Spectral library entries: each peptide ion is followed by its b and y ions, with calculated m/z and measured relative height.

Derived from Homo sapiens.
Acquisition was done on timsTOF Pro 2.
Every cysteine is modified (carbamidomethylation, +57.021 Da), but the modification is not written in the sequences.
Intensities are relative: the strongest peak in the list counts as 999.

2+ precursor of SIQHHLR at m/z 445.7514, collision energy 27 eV
288.203 341 y2
329.182 400 b3
425.262 770 y3
466.241 217 b4
562.321 999 y4
603.300 423 b5
690.379 793 y5
716.384 82 b6

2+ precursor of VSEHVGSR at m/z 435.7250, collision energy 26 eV
319.172 447 y3
418.241 547 y4
453.209 537 b4
552.278 306 b5
555.300 999 y5
609.299 261 b6
684.342 316 y6
696.331 211 b7
771.374 422 y7

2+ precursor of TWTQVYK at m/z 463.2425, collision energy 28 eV
288.134 113 b2
310.176 221 y2
389.182 180 b3
409.245 152 y3
517.241 99 b4
537.303 341 y4
616.309 97 b5
638.351 999 y5
779.372 83 b6
824.430 142 y6

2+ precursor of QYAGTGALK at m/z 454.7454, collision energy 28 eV
292.129 226 b2
331.234 598 y3
388.255 343 y4
489.303 999 y5
546.325 875 y6
617.362 751 y7
649.294 365 b7
762.378 613 b8
780.425 430 y8

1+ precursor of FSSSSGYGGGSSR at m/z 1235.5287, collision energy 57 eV
406.204 636 y4
716.289 522 b7
773.310 772 b8
914.396 726 y10
1001.428 931 y11
1061.417 999 b12

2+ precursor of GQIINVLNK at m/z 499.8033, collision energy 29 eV
261.156 188 y2
299.171 315 b3
374.240 140 y3
412.255 149 b4
473.308 289 y4
526.298 172 b5
587.351 574 y5
625.367 117 b6
700.435 999 y6
813.519 791 y7
852.494 81 b8

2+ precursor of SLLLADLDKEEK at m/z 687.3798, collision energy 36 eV
201.123 476 b2
276.155 415 y2
314.207 299 b3
405.198 421 y3
427.292 598 b4
533.293 748 y4
613.356 340 b6
648.320 605 y5
726.440 299 b7
761.404 754 y6
841.467 238 b8
876.431 999 y7
947.468 143 y8
969.562 306 b9
1060.552 537 y9
1098.604 476 b10
1173.636 190 y10
1227.647 292 b11

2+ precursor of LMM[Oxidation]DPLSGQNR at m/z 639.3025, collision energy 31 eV
245.132 67 b2
289.162 136 y2
392.167 68 b3
417.220 97 y3
474.242 163 y4
507.194 82 b4
561.274 173 y5
604.247 91 b5
674.358 33 y6
717.331 31 b6
771.411 999 y7
804.363 81 b7
861.384 33 b8
886.438 369 y8
1033.473 246 y9
1164.514 16 y10

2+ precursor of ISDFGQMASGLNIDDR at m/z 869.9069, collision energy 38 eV
290.146 398 y2
316.150 634 b3
405.173 349 y3
463.219 408 b4
518.257 693 y4
520.240 408 b5
632.300 709 y5
648.299 473 b6
745.384 274 y6
779.339 677 b7
802.405 575 y7
850.376 231 b8
889.437 972 y8
937.408 924 b9
960.474 999 y9
994.430 269 b10
1091.515 709 y10
1107.514 247 b11
1219.574 279 y11
1221.557 59 b12
1276.595 403 y12
1334.641 54 b13
1423.663 226 y13
1449.668 134 b14
1538.690 279 y14

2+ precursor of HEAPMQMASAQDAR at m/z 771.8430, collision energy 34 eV
246.156 612 y2
267.109 999 b2
338.146 601 b3
566.239 398 b5
647.311 709 y6
694.298 687 b6
718.348 881 y7
825.338 451 b7
849.388 226 y8
896.375 451 b8
977.447 473 y9
1108.487 419 y10
1182.503 129 b11
1205.540 505 y11
1276.577 655 y12
1297.530 408 b12
1405.620 537 y13

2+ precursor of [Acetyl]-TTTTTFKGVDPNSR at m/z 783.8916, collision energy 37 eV
262.151 263 y2
473.247 999 y4
588.274 315 y5
687.342 327 y6
744.363 812 y7
872.458 245 y8
880.441 129 b8
979.510 467 b9
1019.527 538 y9
1094.536 386 b10
1120.575 362 y10
1221.622 58 y11
1305.632 304 b12
1322.670 339 y12

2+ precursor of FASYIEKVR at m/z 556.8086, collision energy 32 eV
219.113 116 b2
274.187 81 y2
306.145 168 b3
402.282 128 y3
469.208 93 b4
531.325 474 y4
582.292 55 b5
644.409 412 y5
711.335 51 b6
807.472 303 y6
894.504 999 y7
938.498 74 b8
965.541 198 y8

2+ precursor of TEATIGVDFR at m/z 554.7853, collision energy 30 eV
231.098 411 b2
302.135 349 b3
322.187 256 y2
403.182 248 b4
437.214 234 y3
516.266 199 b5
536.283 62 y4
593.304 999 y5
706.388 623 y6
807.436 791 y7
878.473 915 y8
1007.516 181 y9

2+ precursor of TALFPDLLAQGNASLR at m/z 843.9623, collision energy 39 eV
286.176 999 b3
375.235 568 y3
433.245 683 b4
446.272 252 y4
530.297 536 b5
560.315 579 y5
617.337 147 y6
745.395 494 y7
758.408 547 b7
816.432 641 y8
929.516 568 y9
1042.600 221 y10
1070.588 431 b10
1157.627 294 y11
1254.680 505 y12